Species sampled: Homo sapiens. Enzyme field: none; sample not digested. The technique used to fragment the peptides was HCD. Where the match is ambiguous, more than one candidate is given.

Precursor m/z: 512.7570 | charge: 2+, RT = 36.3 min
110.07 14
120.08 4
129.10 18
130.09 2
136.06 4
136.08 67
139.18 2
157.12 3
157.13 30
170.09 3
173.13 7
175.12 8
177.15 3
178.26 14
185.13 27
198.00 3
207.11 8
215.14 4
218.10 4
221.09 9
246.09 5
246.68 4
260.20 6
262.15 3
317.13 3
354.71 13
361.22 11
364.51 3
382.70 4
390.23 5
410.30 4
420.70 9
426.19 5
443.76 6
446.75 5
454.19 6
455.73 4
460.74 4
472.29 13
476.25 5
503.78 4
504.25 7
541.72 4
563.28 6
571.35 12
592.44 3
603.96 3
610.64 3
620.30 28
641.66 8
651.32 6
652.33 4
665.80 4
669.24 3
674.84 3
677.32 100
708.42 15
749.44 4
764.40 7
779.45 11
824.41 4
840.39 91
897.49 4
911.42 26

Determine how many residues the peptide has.
Residue count: 10.

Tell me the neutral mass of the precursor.
Using (m/z − 1.00728) × 2, the mass is 1023.499 Da.

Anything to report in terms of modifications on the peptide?
No, none.

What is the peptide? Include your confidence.
LAYGGSDVSR
Conf.: firm, 99%

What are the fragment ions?
175.12 y1
262.15 y2
361.22 y3
476.25 y4
563.28 y5
620.30 y6
677.32 y7
840.39 y8
420.70 y8²⁺
911.42 y9
185.13 b2
157.13 a2
221.09 int YG
136.08 imm(Y)